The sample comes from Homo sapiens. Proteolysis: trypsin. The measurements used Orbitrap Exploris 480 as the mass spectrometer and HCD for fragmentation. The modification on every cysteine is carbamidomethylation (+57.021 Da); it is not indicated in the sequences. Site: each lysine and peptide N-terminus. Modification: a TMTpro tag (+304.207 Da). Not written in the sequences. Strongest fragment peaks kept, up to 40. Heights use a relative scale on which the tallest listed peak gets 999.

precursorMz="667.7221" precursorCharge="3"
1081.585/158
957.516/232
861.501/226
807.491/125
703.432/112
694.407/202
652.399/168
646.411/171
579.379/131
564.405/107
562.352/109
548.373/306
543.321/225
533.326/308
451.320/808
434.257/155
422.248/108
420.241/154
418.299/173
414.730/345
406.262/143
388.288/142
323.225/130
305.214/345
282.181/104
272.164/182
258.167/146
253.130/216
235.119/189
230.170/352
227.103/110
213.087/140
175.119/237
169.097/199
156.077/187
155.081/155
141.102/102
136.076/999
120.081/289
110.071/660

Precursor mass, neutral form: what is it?
Result 2000.144 Da; calc: (m/z − 1.00728) × 3.

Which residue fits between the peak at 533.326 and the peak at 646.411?
A gap of 113.085 fits leucine or isoleucine (L/I), residue mass 113.084.

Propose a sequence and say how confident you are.
* EVIGTGYGILDQK [99%]

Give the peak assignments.
136.076 -> Y immonium | 305.214 -> whole tag | 406.262 -> a1 | 434.257 -> b1 | 451.320 -> y1 | 533.326 -> b2 | 562.352 -> y2-NH3 | 579.379 -> y2 | 646.411 -> b3 | 694.407 -> y3 | 703.432 -> b4 | 807.491 -> y4 | 861.501 -> b6 | 1081.585 -> b8

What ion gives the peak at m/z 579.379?
The peak at m/z 579.379 is the ion y2, which here means the last 2 residues (QK), charge 1+.

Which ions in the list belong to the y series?
y1, y2, y3 and y4.

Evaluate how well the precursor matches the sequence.
Since the calculated m/z is 667.7219, the error works out to +0.3 ppm.